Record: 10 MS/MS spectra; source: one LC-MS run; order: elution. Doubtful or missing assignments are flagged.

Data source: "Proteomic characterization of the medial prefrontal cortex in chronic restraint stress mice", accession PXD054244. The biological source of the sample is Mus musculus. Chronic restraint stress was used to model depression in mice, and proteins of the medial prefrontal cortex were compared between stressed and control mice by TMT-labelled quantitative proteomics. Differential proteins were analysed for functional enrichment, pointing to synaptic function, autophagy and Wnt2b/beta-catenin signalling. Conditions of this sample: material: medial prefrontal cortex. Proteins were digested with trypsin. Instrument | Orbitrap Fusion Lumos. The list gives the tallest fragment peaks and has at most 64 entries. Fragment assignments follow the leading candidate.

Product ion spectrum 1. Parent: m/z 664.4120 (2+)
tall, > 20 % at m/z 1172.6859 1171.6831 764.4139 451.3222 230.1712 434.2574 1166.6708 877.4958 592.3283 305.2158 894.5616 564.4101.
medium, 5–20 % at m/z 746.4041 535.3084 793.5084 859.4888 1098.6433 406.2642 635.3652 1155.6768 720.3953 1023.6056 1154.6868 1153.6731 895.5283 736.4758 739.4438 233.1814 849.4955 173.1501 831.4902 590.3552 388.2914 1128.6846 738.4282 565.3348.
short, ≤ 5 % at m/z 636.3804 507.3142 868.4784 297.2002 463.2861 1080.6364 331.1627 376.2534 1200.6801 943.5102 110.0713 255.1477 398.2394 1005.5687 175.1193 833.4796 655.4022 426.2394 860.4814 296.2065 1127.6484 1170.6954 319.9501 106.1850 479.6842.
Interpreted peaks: 451.3222 y1; 564.4101 y2; 793.5084 y5; 894.5616 y6; 434.2574 b1; 535.3084 b2; 592.3283 b3; 764.4139 b5; 877.4958 b6; 746.4041 b5-H2O; 859.4888 b6-H2O; 406.2642 a1; 507.3142 a2; 655.4022 precursor-H2O²⁺; 331.1627 internal-TGAT; 305.2158 whole tag
First choice: (+304.21)-ETGATIK(+304.21) [toss-up]

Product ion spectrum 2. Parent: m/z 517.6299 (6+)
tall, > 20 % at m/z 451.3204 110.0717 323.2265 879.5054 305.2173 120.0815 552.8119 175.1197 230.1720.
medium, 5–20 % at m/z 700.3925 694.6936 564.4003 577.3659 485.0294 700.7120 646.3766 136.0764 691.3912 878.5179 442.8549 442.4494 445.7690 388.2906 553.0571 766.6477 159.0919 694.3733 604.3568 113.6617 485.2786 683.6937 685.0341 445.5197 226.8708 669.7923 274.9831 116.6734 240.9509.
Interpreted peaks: nothing assigned
First choice: not identified

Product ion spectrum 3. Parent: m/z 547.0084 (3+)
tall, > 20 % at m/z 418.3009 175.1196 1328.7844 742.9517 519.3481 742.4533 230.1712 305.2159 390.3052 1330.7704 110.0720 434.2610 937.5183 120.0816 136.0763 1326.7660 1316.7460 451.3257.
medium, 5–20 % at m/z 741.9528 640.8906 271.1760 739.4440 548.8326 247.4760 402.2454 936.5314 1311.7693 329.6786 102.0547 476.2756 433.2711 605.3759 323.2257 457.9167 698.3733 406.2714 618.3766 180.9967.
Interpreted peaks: nothing assigned
First choice: unassigned

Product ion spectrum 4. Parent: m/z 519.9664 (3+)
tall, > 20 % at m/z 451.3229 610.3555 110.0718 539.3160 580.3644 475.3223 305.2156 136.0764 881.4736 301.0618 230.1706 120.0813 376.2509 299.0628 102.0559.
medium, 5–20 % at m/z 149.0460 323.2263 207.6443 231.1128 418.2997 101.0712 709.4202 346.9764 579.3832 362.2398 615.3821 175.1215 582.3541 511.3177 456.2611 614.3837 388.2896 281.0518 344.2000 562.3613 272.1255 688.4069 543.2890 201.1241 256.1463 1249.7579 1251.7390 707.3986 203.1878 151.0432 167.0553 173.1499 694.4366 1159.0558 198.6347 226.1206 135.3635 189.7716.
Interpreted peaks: nothing assigned
First choice: unidentified

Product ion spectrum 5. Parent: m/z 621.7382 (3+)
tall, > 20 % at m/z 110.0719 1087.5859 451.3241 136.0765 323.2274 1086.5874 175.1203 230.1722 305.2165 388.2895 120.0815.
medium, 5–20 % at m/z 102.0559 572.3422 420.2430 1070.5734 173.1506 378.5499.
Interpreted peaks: nothing assigned
First choice: unidentified

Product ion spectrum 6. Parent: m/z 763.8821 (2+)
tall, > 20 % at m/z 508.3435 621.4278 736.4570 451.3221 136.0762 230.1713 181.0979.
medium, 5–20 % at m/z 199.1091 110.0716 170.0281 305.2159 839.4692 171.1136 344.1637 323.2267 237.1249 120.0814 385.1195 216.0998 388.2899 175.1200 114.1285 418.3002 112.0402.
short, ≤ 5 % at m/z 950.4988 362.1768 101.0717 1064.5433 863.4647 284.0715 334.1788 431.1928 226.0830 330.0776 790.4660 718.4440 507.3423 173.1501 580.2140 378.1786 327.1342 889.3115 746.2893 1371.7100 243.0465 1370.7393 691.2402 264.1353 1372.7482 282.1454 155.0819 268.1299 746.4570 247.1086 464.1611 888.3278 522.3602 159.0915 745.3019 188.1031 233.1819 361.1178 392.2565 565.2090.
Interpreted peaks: 451.3221 y1; 508.3435 y2; 621.4278 y3; 736.4570 y4; 718.4440 y4-H2O; 888.3278 b7-H2O; 889.3115 b7-NH3; 171.1136 internal-IG; 159.0915 W immonium; 305.2159 whole tag
First choice: (+42.01)-MWNSTEDIGK(+304.21) [long shot]

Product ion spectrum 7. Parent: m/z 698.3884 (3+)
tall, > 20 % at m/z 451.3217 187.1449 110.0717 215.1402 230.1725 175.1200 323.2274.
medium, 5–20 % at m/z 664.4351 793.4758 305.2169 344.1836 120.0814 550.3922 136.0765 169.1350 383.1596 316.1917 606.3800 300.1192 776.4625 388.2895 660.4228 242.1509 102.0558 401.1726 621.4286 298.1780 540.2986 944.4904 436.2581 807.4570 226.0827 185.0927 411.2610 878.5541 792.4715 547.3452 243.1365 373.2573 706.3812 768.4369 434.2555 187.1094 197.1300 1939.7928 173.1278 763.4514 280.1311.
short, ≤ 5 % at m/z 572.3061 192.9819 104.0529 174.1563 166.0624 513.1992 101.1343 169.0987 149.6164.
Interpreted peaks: nothing assigned
First choice: none found

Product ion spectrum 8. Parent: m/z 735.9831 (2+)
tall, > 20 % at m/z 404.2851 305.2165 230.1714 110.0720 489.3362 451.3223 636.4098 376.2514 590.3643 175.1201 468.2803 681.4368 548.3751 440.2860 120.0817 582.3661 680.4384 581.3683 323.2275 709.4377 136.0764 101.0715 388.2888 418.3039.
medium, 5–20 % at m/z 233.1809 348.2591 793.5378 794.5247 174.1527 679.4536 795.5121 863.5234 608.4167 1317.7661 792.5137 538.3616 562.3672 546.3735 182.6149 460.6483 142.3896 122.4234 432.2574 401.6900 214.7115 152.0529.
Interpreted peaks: nothing assigned
First choice: no reliable match

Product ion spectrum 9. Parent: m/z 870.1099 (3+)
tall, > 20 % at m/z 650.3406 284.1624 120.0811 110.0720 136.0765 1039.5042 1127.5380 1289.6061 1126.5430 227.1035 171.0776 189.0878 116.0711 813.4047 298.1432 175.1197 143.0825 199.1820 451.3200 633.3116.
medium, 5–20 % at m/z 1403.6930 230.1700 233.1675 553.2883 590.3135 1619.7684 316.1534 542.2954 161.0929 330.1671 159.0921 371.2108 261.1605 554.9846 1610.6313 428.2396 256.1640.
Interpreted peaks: nothing assigned
First choice: no confident match

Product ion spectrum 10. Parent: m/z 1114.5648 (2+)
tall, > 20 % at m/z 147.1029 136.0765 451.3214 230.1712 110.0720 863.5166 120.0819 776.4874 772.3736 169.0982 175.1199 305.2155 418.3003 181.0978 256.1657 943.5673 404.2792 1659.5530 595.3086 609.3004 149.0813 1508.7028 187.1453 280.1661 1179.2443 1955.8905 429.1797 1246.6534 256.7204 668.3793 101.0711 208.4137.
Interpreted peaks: nothing assigned
First choice: none found